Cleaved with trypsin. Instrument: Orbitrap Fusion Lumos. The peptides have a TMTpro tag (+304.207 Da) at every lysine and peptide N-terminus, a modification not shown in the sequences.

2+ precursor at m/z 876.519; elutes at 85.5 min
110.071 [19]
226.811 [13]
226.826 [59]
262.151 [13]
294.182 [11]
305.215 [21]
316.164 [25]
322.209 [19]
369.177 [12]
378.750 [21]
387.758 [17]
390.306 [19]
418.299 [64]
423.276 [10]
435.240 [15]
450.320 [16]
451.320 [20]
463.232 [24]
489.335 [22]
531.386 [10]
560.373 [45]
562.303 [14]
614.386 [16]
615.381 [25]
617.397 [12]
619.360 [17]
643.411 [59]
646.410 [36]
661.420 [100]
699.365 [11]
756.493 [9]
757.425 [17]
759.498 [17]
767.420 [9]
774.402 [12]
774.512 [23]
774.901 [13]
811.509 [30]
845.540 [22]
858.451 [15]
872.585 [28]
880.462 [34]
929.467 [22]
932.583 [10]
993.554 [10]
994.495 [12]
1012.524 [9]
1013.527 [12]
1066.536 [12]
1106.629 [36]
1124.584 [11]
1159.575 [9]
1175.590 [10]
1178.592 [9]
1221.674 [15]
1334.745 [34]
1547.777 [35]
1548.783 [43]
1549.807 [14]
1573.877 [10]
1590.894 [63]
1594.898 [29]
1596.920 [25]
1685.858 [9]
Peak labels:
880.462,y7
993.554,y8 +I
1106.629,y9 +I
1221.674,y10 +D
1334.745,y11 +L
418.299,b1 +I
531.386,b2 +L
646.410,b3 +D
759.498,b4 +I
872.585,b5 +I
390.306,a1
110.071,imm(H)
305.215,cleaved tag
What it could be: {"ILDIIPETLHQR": "highly likely"}
Modified residues: only the fixed ones; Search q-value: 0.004; Residues the ladder does not order: P6-R12